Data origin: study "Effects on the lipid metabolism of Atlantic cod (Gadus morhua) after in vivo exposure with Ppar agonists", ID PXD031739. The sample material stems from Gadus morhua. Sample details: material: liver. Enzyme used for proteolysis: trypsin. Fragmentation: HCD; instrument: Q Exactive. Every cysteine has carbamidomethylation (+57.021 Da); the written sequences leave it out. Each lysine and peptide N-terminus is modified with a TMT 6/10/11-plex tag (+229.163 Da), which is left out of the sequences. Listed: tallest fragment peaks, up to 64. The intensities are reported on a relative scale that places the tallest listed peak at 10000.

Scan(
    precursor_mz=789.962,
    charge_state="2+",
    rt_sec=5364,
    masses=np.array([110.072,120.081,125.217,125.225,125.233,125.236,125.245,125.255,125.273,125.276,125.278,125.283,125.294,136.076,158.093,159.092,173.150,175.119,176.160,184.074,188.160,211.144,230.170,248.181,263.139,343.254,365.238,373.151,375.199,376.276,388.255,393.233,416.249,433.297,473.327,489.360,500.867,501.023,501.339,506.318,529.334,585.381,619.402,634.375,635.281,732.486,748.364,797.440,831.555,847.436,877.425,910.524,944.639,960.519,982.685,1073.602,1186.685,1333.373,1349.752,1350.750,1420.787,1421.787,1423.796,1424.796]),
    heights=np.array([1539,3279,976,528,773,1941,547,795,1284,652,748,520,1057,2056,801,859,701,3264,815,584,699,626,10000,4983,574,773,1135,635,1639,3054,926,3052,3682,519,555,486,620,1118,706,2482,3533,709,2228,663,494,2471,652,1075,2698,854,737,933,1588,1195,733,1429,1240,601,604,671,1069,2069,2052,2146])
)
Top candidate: YLLLVLMEAER
Est. probability: 0.99
Modifications: only the fixed ones
Chemical formula: C70[13C]4H124N15[15N]O19S
Calculated monoisotopic mass: 1577.9054 Da
Source protein: Signal recognition particle subunit SRP68 (SRP68, A0A8C5CH10)
Organism: Gadus morhua
Stretches of unproven order: M7-E8, A9-E10
What each peak is: 136.076 immonium Y, 158.093 y1-NH3, 175.119 y1, 230.170 intact tag, 365.238 a1, 375.199 y3, 393.233 b1, 506.318 b2, 619.402 b3, 635.281 y5, 732.486 b4, 748.364 y6, 831.555 b5, 847.436 y7, 944.639 b6, 960.519 y8, 1073.602 y9, 1186.685 y10